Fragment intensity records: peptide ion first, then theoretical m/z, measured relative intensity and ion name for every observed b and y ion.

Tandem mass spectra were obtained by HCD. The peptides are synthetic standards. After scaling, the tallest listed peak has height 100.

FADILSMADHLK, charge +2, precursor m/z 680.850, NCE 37
147.113|36.6 "y1"
219.113|42.4 "b2"
260.197|10.5 "y2"
334.140|100.0 "b3"
397.256|31.6 "y3"
447.224|9.0 "b4"
512.283|9.5 "y4"
583.320|12.8 "y5"
714.360|11.4 "y6"
801.392|34.5 "y7"
914.476|27.2 "y8"
1142.587|13.7 "y10"

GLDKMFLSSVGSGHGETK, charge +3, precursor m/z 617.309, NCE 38
147.113|41.7 "y1"
171.113|18.3 "b2"
248.160|23.7 "y2"
286.140|13.9 "b3"
286.145|13.9 "y5++"
314.656|5.0 "y6++"
358.172|7.9 "y7++"
386.683|12.6 "y8++"
414.235|6.3 "b4"
434.225|34.7 "y4"
436.217|5.8 "y9++"
523.249|5.4 "y11++"
545.275|19.7 "b5"
571.283|17.8 "y5"
628.305|22.1 "y6"
692.344|50.2 "b6"
715.337|18.3 "y7"
772.358|100.0 "y8"
805.428|17.7 "b7"
871.427|19.2 "y9"
892.460|9.0 "b8"
958.459|15.9 "y10"
979.492|5.8 "b9"
1045.491|16.0 "y11"

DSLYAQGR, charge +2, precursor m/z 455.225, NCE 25
175.119|1.5 "y1"
203.066|15.0 "b2"
232.140|5.9 "y2"
297.653|4.3 "y5++"
316.150|15.0 "b3"
354.195|8.9 "y6++"
360.199|13.7 "y3"
397.711|0.5 "y7++"
431.236|67.8 "y4"
479.214|2.4 "b4"
550.251|1.0 "b5"
594.299|100.0 "y5"
707.383|18.9 "y6"
794.416|0.5 "y7"

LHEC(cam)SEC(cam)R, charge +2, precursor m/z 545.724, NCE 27
251.150|74.8 "b2"
335.150|9.6 "y2"
380.193|17.2 "b3"
489.182|98.7 "y7++"
551.224|3.2 "y4"
711.255|25.4 "y5"
756.298|6.1 "b6"
840.297|100.0 "y6"

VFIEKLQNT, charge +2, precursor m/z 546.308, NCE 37
120.066|23.6 "y1"
234.108|18.8 "y2"
247.144|100.0 "b2"
360.228|6.2 "b3"
362.167|13.9 "y3"
475.251|7.7 "y4"
489.271|4.9 "b4"
603.346|45.5 "y5"
730.450|6.6 "b6"
732.389|52.6 "y6"
845.473|64.5 "y7"
992.541|14.7 "y8"